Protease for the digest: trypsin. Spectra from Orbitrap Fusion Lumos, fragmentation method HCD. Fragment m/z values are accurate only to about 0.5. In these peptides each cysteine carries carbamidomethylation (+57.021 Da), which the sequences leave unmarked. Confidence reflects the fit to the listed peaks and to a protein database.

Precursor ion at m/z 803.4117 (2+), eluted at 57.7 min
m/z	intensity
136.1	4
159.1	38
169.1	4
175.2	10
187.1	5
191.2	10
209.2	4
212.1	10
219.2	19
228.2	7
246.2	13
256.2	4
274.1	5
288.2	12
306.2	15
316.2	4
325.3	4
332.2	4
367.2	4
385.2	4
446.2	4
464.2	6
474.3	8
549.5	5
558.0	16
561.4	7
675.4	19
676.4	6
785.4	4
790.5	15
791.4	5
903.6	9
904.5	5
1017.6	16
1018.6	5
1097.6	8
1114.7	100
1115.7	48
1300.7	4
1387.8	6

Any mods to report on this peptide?
No modification to report.

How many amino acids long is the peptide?
Peptide length = 14 residues.

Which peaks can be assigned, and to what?
mz,ion
175.2,y1 +R
675.4,y6
790.5,y7 +D
903.6,y8 +L
1017.6,y9 +N
1114.7,y10 +P
558.0,y10²⁺
1387.8,y12 +SW
219.2,b2 +FA
306.2,b3 +S
1097.6,y10-NH3
191.2,a2
464.2,a4
288.2,b3-H2O or y2
159.1,immonium W
676.4,y6 isotope
791.4,y7 isotope
904.5,y8 isotope
1018.6,y9 isotope
1115.7,y10 isotope

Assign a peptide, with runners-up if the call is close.
1) FASWPNLDNSSVLR | 99%

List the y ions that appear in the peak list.
y1, y6, y7, y8, y9, y10 and y12.